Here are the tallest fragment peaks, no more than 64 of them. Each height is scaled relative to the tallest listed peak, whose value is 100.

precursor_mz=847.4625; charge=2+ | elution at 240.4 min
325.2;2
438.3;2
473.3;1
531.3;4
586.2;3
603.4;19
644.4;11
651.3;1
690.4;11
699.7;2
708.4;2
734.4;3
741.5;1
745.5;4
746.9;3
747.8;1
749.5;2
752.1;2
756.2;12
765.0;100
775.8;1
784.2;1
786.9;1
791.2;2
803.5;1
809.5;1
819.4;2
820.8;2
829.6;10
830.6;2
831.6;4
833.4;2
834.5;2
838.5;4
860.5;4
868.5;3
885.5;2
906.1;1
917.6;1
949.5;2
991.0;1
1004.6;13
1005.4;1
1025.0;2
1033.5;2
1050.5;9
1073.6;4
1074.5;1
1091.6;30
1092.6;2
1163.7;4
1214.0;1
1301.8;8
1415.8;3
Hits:
#1 (+229.16)-STLITDGSSPINLF [0.99]
PTMs: a TMT 6/10/11-plex tag on the N-terminus | Share of listed intensity explained: 42% | Source protein: Major vault protein (Mvp, Q62667) | Species: Rattus norvegicus | Termini: one end was not made by the enzyme | Residues whose order the peaks leave open: S1-L3, G7-S8, P10-I11, L13-F14
Peak assignments: 603.4 y5, 690.4 y6, 834.5 y8, 1050.5 y10, 1163.7 y11, 531.3 b3, 644.4 b4, 745.5 b5, 860.5 b6, 1004.6 b8, 1091.6 b9, 1301.8 b11, 1415.8 b12, 1073.6 b9-H2O, 838.5 precursor-H2O^2+, 1074.5 b9-H2O 13C, 1092.6 b9 13C

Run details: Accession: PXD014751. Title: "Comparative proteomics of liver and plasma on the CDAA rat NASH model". The sample was prepared from Rattus norvegicus. The sample: strain: Han Wistar (RjHan:WI); time: 12 weeks on diet; diet: CDAA and CSAA animals mixed in one TMT plex. Digestion of the proteins employed trypsin. Instrument = Orbitrap Fusion Lumos; fragmentation = CID. Expect fragment mass errors of up to 0.5 m/z.